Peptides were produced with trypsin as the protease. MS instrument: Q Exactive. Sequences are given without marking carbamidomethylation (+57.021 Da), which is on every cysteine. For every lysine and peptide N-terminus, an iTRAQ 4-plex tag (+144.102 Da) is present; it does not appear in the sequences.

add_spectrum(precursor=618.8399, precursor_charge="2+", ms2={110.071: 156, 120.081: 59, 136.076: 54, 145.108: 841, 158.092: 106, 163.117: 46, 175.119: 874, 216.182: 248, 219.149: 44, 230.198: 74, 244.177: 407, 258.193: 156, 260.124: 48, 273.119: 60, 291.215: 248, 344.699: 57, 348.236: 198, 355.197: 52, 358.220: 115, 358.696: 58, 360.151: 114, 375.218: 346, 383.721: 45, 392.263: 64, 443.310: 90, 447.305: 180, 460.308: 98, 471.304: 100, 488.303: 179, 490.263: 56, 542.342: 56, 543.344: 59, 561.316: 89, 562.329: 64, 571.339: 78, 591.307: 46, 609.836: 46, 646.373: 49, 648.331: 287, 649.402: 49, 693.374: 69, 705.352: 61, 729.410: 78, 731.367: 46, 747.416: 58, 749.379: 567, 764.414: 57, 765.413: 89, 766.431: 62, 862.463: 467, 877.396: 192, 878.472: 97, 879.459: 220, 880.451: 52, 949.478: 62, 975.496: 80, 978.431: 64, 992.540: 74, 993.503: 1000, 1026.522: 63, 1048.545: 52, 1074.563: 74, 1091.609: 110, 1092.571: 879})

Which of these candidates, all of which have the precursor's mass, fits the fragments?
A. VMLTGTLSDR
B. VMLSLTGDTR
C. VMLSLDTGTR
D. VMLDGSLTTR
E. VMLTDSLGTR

Pick A, VMLTGTLSDR. b and y ions that find a matching peak: 12 for A, 7 for B, 7 for C, 7 for D and 8 for E.

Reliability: 99%
Explained peaks:
* 145.108 = tag ion
* 158.092 = y1-NH3
* 175.119 = y1
* 216.182 = a1
* 244.177 = b1
* 260.124 = int(TGT)
* 273.119 = y2-NH3
* 360.151 = y3-NH3
* 375.218 = b2
* 460.308 = a3
* 488.303 = b3
* 490.263 = y4
* 571.339 = b4-H2O
* 591.307 = y5
* 609.836 = parent-H2O^2
* 646.373 = b5
* 648.331 = y6
* 729.410 = b6-H2O
* 731.367 = y7-H2O
* 747.416 = b6
* 749.379 = y7
* 862.463 = y8
* 975.496 = y9-H2O
* 993.503 = y9